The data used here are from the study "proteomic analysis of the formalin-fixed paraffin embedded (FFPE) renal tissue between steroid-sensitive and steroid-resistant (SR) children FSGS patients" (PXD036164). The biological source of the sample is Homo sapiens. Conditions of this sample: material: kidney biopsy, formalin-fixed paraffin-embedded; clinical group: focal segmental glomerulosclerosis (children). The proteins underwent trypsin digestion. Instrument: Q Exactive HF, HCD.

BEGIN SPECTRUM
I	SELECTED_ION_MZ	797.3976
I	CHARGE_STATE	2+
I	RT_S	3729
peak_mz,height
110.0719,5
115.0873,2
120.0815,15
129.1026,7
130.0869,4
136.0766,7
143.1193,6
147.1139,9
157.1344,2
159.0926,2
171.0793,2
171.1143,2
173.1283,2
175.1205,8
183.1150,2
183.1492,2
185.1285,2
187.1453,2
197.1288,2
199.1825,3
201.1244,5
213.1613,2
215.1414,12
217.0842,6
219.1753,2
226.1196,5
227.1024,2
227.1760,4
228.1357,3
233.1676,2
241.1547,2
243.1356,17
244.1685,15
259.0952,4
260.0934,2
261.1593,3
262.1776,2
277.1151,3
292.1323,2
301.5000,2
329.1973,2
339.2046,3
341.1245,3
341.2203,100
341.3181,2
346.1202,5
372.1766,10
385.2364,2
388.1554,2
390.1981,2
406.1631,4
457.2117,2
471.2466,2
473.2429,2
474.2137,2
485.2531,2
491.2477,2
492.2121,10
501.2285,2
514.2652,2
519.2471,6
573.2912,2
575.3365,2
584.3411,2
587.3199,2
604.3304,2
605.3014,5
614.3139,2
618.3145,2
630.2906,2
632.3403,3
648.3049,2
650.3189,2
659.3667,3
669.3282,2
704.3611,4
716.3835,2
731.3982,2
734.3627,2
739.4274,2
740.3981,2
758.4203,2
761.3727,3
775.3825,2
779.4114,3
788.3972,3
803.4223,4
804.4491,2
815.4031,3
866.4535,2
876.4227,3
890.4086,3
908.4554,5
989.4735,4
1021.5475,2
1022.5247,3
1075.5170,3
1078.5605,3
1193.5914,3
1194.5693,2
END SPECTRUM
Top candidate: IEEFLEEVLC[Trioxidation]PPK
Match confidence: good, 90%
Runners-up: none
Elemental formula: C71H112N14O25S
Calculated mass: 1592.7644 Da
Matched intensity: 58%
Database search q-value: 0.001
Protein: Chloride intracellular channel protein 4 (CLIC4, Q9Y696)
Precursor neutral mass: 1592.781 Da
Stretches of unproven order: I1-E2
Annotated peaks: 147.1139 [y1], 244.1685 [y2], 341.2203 [y3], 492.2121 [y4], 605.3014 [y5], 704.3611 [y6], 1075.5170 [y9], 243.1356 [b2], 372.1766 [b3], 519.2471 [b4], 632.3403 [b5], 761.3727 [b6], 890.4086 [b7], 989.4735 [b8], 129.1026 [y1-H2O], 130.0869 [y1-NH3], 815.4031 [y7-H2O], 501.2285 [b4-H2O], 614.3139 [b5-H2O], 215.1414 [a2], 491.2477 [a4], 788.3972 [parent-H2O^2+], 213.1613 [internal-VL], 233.1676 [internal-FL-CO], 259.0952 [internal-EE], 261.1593 [internal-FL], 406.1631 [internal-EEF], 471.2466 [internal-LEEV], 120.0815 [imm(F)]